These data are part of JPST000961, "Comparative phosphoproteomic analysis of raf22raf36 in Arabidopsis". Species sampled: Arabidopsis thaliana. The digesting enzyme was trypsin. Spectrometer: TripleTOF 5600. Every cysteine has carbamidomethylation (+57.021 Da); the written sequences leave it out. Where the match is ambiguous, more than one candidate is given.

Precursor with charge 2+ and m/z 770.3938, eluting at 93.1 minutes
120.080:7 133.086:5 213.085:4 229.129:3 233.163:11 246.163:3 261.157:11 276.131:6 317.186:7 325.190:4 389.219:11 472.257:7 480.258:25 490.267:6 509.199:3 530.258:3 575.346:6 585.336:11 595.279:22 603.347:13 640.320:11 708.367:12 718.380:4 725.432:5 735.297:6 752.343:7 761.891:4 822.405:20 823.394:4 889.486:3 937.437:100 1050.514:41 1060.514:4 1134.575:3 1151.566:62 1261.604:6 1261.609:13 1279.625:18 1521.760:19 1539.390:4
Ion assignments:
- y4+, 480.258
- y5+ +D, 595.279
- y6+ +L, 708.367
- y7+ +N, 822.405
- y8+ +D, 937.437
- y9+ +I, 1050.514
- y10+ +T, 1151.566
- y11+ +Q, 1279.625
- y11++, 640.320
- b2+ +LF, 261.157
- b3+ +Q, 389.219
- b4+ +T, 490.267
- b5+ +I, 603.347
- b6+ +D, 718.380
- b9+ +NLD, 1060.514
- y2-NH3+, 229.129
- y11-H2O+, 1261.609
- b4-H2O+, 472.257
- b5-H2O+, 585.336
- a2+, 233.163
- prec-NH3++, 761.891
- immonium F, 120.080
Peptide: LFQTIDNLDYAAR (0.99)
Precursor mass error: +0.1 ppm
Explained intensity: 81%
Precursor neutral mass: 1538.773 Da
Order taken from the database: L1-F2, Y10-R13